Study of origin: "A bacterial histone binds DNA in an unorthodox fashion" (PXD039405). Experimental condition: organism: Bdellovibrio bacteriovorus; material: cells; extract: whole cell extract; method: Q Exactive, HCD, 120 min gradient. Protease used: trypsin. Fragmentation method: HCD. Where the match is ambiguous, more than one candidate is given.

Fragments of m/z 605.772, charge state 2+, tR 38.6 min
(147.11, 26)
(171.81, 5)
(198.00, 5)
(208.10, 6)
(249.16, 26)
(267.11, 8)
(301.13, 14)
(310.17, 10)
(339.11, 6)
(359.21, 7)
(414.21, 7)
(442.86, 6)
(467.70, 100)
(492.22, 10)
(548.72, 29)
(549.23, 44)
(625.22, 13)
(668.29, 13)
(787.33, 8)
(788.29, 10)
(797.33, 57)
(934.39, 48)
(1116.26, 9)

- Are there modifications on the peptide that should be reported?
  None to report.

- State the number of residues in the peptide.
  Residue count: 9.

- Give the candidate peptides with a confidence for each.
  IYHEDENYK
Posterior probability: 99%
Not ruled out: none in contention

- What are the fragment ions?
  467.70 y7++; 797.33 y6; 934.39 y7; 549.23 y8++; 147.11 y1; 249.16 a2; 301.13 int YH; 668.29 y5; 310.17 y2; 787.33 b6; 267.11 int HE; 414.21 b3

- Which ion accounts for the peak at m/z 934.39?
  The ion y7 gives the peak at m/z 934.39; it corresponds to the last 7 residues (HEDENYK), charge 1+.

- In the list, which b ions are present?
  b3 and b6.